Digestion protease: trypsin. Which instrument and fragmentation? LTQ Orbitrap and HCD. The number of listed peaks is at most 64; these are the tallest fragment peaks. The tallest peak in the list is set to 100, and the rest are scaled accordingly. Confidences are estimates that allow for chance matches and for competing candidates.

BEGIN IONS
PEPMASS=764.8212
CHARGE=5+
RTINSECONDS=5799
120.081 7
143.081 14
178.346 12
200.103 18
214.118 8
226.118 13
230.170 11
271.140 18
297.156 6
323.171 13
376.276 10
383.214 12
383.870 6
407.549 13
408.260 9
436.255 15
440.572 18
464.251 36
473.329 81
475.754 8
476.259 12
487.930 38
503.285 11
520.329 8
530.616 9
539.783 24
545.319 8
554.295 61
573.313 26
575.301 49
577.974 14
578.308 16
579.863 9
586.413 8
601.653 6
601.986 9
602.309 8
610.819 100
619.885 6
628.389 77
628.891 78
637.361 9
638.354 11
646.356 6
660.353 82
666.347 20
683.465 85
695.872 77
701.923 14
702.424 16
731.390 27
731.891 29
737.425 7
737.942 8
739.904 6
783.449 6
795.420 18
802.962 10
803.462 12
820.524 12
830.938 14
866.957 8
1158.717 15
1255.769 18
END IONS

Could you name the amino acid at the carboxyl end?
Lysine, K.

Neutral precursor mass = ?
By the relation M = (m/z − 1.00728) × 5, M is 3819.070 Da.

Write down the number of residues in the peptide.
35 residues long.

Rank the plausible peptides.
- [TMT6plex]-AAQHQANQAAVAAQAAAAAATVMAFPPGALHPLPK[TMT6plex] - 0.99

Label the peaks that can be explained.
  120.081 imm F
  143.081 AA internal
  200.103 AQ internal
  214.118 AAA internal
  226.118 PGA internal
  230.170 whole tag
  271.140 QAA internal
  323.171 PPGA internal
  376.276 y1
  383.214 b5^2
  436.255 PPGAL internal
  473.329 y2
  475.754 b7^2
  476.259 PGALH internal
  539.783 b8^2
  573.313 PPGALH internal
  575.301 b9^2
  579.863 y9^2
  586.413 y3
  602.309 b10-NH3^2
  610.819 b10^2
  628.389 y10^2
  628.891 y10^2+i
  637.361 b4
  660.353 b11^2
  683.465 y4
  695.872 b12^2
  701.923 y11^2
  702.424 y11^2+i
  731.390 b13^2
  731.891 b13^2+i
  795.420 b14^2
  802.962 y13^2
  803.462 y13^2+i
  820.524 y5
  830.938 b15^2
  1158.717 y9
  1255.769 y10

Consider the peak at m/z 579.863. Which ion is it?
The ion y9^2 gives the peak at m/z 579.863; it corresponds to the last 9 residues (PGALHPLPK), charge 2+.

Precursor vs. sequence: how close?
Theory gives m/z 764.8227; the error is then -2.0 ppm.

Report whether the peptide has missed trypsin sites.
Missed sites: 0.